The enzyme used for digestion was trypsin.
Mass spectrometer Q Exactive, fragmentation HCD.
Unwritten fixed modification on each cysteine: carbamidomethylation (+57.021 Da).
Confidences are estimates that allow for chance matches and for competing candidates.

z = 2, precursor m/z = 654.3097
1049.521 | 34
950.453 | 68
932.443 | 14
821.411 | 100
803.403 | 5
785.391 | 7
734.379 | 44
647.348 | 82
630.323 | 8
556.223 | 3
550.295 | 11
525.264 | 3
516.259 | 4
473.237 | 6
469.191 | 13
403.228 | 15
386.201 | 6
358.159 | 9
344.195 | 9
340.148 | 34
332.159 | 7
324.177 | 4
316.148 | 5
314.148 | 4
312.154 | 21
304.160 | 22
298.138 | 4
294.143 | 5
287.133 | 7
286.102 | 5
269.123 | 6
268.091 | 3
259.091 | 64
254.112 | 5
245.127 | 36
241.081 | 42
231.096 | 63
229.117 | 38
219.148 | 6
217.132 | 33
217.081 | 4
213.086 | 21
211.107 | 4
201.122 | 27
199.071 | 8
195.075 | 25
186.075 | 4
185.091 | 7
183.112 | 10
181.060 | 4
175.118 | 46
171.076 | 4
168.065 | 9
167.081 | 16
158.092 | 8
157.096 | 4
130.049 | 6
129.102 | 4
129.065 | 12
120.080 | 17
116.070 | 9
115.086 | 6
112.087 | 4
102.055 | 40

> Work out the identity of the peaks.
{"y1 +R": 175.118, "y2 +E": 304.160, "y3 +V": 403.228, "y4 +F": 550.295, "y5 +P": 647.348, "y5^2": 324.177, "y6 +S": 734.379, "y7 +S": 821.411, "y8 +E": 950.453, "y9 +V": 1049.521, "y9^2": 525.264, "b2 +EE": 259.091, "b3 +V": 358.159, "y1-NH3": 158.092, "y2-NH3": 287.133, "y3-NH3": 386.201, "y5-NH3": 630.323, "y7-H2O": 803.403, "y8-H2O": 932.443, "y9-H2O^2": 516.259, "b2-H2O": 241.081, "b3-H2O": 340.148, "b4-H2O": 469.191, "b5-H2O": 556.223, "a1": 102.055, "a2": 231.096, "internal SP-CO": 157.096, "internal SP-H2O": 167.081, "internal SP": 185.091, "internal ES-H2O": 199.071, "internal EV-CO": 201.122, "internal EV-H2O": 211.107, "internal ES": 217.081, "internal PF-CO": 217.132, "internal EV": 229.117, "internal PF": 245.127, "internal VES-H2O": 298.138, "internal SPF-H2O": 314.148, "internal VES": 316.148, "internal SPF": 332.159, "internal PFV": 344.195, "internal PFVE": 473.237, "imm(R-NH3)": 112.087, "imm(F)": 120.080}

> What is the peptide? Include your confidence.
EEVESSPFVER
Estimated confidence: 0.99